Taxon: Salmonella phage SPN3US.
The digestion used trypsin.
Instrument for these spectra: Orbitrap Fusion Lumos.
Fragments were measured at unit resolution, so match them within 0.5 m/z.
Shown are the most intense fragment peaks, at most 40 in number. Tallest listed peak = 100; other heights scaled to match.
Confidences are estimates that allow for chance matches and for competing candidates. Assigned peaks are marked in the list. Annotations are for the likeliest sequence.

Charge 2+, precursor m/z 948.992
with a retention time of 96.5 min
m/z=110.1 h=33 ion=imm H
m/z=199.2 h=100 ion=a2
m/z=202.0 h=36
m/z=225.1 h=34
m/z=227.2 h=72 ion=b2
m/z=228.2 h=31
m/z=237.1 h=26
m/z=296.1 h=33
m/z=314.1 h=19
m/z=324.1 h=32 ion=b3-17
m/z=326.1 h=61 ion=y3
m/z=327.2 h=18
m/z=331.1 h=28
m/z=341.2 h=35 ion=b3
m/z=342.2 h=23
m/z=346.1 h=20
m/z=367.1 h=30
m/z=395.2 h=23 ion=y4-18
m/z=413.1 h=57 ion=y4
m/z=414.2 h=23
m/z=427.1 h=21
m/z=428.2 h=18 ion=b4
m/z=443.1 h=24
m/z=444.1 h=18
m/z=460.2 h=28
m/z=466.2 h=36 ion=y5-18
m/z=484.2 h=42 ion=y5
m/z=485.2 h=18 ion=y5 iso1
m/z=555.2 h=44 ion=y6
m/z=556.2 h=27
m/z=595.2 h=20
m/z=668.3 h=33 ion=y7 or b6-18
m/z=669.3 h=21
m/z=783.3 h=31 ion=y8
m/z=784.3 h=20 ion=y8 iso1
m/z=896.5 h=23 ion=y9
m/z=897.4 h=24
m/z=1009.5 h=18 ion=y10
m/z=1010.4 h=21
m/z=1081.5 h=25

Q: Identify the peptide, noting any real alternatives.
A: LLNSEEMALLDIAASHVA (near certain, 99%)